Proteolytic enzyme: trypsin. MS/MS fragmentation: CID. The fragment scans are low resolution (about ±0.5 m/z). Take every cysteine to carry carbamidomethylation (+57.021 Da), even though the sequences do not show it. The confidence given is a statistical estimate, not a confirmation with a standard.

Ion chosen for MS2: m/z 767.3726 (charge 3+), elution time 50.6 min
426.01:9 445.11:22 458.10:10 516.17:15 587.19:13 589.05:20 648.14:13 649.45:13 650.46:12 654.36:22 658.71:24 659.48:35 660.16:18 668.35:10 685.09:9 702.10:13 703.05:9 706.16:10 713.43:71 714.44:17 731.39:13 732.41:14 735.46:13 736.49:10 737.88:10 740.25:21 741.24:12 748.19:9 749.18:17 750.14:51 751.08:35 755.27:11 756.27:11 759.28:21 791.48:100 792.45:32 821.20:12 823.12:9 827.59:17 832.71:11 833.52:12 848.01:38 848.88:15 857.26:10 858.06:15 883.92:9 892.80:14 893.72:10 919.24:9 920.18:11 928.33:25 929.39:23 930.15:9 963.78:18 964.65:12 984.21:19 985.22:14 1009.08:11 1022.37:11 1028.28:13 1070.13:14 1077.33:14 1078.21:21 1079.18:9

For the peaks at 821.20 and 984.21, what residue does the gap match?
The separation is 163.01, consistent with tyrosine (Y) at residue mass 163.06.

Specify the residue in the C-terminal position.
Residue: lysine (K).

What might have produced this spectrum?
1) YM[Oxidation]HGAATSPEVGVYAYAAAQVK - confident, 99%

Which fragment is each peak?
750.14 → y7
928.33 → b18^2
658.71 → b13^2
445.11 → y4
740.25 → b14^2
984.21 → y9
963.78 → b19^2
827.59 → y16^2
516.17 → y5
1077.33 → b21^2
985.22 → y9+i
892.80 → b17^2
587.19 → y6
821.20 → y8
857.26 → b16^2
748.19 → b7

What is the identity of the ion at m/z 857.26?
m/z 857.26 represents b16^2, namely the first 16 residues (YMHGAATSPEVGVYAY), charge 2+.

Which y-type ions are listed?
y4, y5, y6, y7, y8, y9 and y16.

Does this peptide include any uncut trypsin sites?
Count: 0.